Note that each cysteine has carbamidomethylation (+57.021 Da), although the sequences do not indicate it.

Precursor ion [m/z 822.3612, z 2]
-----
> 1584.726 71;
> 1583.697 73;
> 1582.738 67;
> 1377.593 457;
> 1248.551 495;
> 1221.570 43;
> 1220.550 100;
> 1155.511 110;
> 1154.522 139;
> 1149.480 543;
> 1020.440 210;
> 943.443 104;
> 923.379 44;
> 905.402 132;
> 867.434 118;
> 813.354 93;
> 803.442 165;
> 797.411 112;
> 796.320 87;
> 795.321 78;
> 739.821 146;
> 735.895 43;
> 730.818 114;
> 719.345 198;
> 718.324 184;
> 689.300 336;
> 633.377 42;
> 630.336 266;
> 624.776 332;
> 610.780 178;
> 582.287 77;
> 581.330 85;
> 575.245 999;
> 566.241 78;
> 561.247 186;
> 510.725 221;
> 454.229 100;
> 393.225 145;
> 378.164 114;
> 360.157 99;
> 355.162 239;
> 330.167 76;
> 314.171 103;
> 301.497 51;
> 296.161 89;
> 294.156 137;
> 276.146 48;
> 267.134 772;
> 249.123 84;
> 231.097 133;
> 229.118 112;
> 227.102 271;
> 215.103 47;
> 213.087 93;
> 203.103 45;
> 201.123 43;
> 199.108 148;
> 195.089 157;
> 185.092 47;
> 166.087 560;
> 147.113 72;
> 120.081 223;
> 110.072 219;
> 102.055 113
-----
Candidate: PEQVQHGEDEVETF
How sure: 99%
Modified residues: none
Elemental formula: C70H102N18O28
Mass error: -2.0 ppm
Matched intensity: 73%
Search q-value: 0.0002
From protein: Heat shock cognate protein HSP 90-beta (HSP90AB1, Q04619)
Organism: Gallus gallus
What each peak is: b10++ at 575.245, y2+ at 267.134, y1+ at 166.087, b10+ at 1149.480, b11+ at 1248.551, b12+ at 1377.593, b12++ at 689.300, b11++ at 624.776, b2+ at 227.102, b3+ at 355.162, imm(F) at 120.081, b9++ at 510.725, imm(H) at 110.072, b9+ at 1020.440, b6+ at 719.345, HG internal at 195.089, a2+ at 199.108, b13++ at 739.821, ET internal at 231.097, b8+ at 905.402, b13-H2O++ at 730.818, y3-H2O+ at 378.164, imm(E) at 102.055, EV internal at 229.118, a11+ at 1220.550, b4+ at 454.229, ET-H2O internal at 213.087, prec-H2O++ at 813.354, y2-H2O+ at 249.123, b10-H2O++ at 566.241, b5+ at 582.287, VET internal at 330.167, ET-CO internal at 203.103, EV-CO internal at 201.123

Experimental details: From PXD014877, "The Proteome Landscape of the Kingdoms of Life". The sample: organism: Gallus gallus; fraction: high-pH fraction 7. Digestion enzyme: trypsin. Which instrument and fragmentation? Q Exactive and HCD.